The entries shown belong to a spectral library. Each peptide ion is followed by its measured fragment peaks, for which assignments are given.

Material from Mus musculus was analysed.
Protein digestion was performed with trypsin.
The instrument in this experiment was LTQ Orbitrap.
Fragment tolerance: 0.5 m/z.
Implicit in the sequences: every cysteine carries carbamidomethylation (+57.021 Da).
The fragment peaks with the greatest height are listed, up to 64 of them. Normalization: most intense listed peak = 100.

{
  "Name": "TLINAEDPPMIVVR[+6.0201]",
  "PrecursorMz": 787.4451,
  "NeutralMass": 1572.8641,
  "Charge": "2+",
  "data": [[280.27,3.3,"y2"],[379.31,19.2,"y3"],[442.29,2.2,"b4"],[492.11,5.6,"y4"],[495.07,2.2,"b5-18"],[496.18,3.3,"b5-17"],[513.18,6.1,"b5"],[543.38,2.8],[606.11,2.4],[607.12,3.9],[623.75,5.5,"y11^2"],[624.40,3.5],[625.39,4.0,"b6-17"],[642.29,9.3,"b6"],[643.24,5.9],[656.63,2.3],[664.28,2.5],[666.25,6.0],[671.43,2.2],[672.27,2.5],[673.69,2.5],[680.30,16.3,"y12^2"],[684.97,3.0],[720.08,4.2],[721.42,2.4],[725.08,2.6],[730.44,10.9],[739.33,6.9,"b7-18"],[740.12,8.2,"b7-17"],[741.07,3.2,"b7-17 isotope"],[742.20,7.9],[757.29,47.7,"b7"],[759.29,3.3],[765.76,20.0],[766.53,7.9],[769.16,10.2],[769.98,6.2],[772.57,2.2],[775.49,8.6],[777.93,11.7],[778.72,4.1],[814.25,2.2],[816.85,26.0],[817.50,100.0,"y7"],[832.32,22.9],[931.15,7.0],[932.44,41.5,"y8"],[1029.44,2.5],[1032.48,3.3],[1058.96,2.4],[1061.43,48.0,"y9"],[1082.37,6.1,"b10"],[1131.74,4.2],[1132.52,8.6,"y10"],[1171.36,3.4],[1195.38,17.9,"b11"],[1217.53,2.1],[1218.46,5.1],[1246.06,10.9],[1246.69,6.5,"y11"],[1294.60,4.8,"b12"],[1331.49,3.3],[1375.50,3.0],[1393.42,11.1,"b13"]]
}
Confidence: firm, 99%

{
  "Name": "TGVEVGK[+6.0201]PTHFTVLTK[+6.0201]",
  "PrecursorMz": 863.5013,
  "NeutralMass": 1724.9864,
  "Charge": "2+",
  "data": [[254.81,4.8],[367.31,5.7,"y3"],[368.49,4.5],[405.42,4.2],[441.02,9.6],[443.10,8.2],[476.19,7.6],[482.24,5.6],[483.58,7.1],[485.73,5.5],[497.00,5.9],[519.16,7.1],[525.21,7.1],[594.08,6.1],[617.45,5.8],[620.85,7.3,"y11^2"],[649.92,7.1],[661.25,6.2],[662.36,5.6],[664.21,4.3],[670.35,8.8,"y12^2"],[671.59,8.5],[679.58,9.5],[680.35,5.0],[693.79,5.4],[718.74,8.6],[719.53,10.0],[725.83,7.1],[733.12,5.1],[735.46,15.7],[736.95,5.7],[737.56,5.9],[756.39,4.2,"b8-18"],[769.26,5.2],[771.55,5.1],[773.58,14.0],[774.53,4.9],[787.62,12.4,"b15^2"],[790.47,7.8],[791.52,100.0],[792.28,28.3],[797.24,4.6],[813.37,10.0,"y15^2"],[815.14,10.6],[820.15,12.1],[827.24,11.1],[828.04,5.2],[834.66,6.4],[841.47,8.7],[842.13,4.2],[845.47,86.7],[846.46,50.3],[854.39,22.4,"prec-18^2"],[874.49,4.9],[987.41,9.7],[1012.59,4.8,"b10"],[1049.46,58.3,"y9"],[1050.57,6.4,"y9 isotope"],[1106.50,4.3],[1183.47,12.1,"y10"],[1233.63,4.5],[1240.61,32.7,"y11"],[1359.24,10.1],[1573.81,4.3,"b15"]]
}
Confidence: firm, 99%

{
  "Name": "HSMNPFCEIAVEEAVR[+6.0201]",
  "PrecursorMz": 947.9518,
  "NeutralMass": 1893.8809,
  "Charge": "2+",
  "data": [[308.24,14.1],[338.19,5.5,"b3-18"],[351.31,4.9,"y3"],[452.23,8.5,"b4-18"],[470.11,19.8,"b4"],[480.28,11.3,"y4"],[609.34,30.4,"y5"],[683.01,6.1],[697.23,6.2,"b6-17"],[708.33,25.3,"y6"],[709.29,4.9,"y6 isotope"],[713.52,5.3,"y12^2"],[736.95,4.9],[779.41,32.7,"y7"],[780.39,10.7,"y7 isotope"],[842.82,5.2],[857.59,8.8],[874.11,8.3,"b7"],[879.66,5.0,"y15^2"],[892.46,21.1,"y8"],[902.35,8.7],[904.41,10.9],[905.40,8.4],[916.58,4.9],[920.78,5.6],[923.81,15.7],[924.44,14.4],[926.00,5.1],[929.21,10.5],[929.83,17.7],[930.43,70.3],[931.52,9.3],[938.98,78.5,"prec-18^2"],[1003.25,10.6,"b8"],[1021.56,18.9,"y9"],[1099.44,8.5,"b9-17"],[1116.16,48.8,"b9"],[1117.19,5.9,"b9 isotope"],[1169.17,6.7],[1181.39,19.3,"y10"],[1182.43,5.0,"y10 isotope"],[1187.65,10.4,"b10"],[1188.33,6.0],[1286.21,17.5],[1287.22,14.9],[1328.36,9.7,"y11"],[1397.43,5.8,"b12-18"],[1415.46,17.3,"b12"],[1416.32,6.6,"b12 isotope"],[1424.72,8.7],[1425.44,100.0,"y12"],[1426.55,65.3,"y12 isotope"],[1526.55,6.8,"b13-18"],[1539.47,47.6,"y13"],[1540.63,31.7,"y13 isotope"],[1544.38,6.8,"b13"],[1670.55,43.5,"y14"],[1671.65,28.8,"y14 isotope"],[1696.61,5.6,"b15-18"],[1714.47,9.7,"b15"],[1715.55,5.0,"b15 isotope"],[1757.75,8.3,"y15"],[1758.65,9.0,"y15 isotope"],[1767.50,9.8]]
}
Confidence: firm, 99%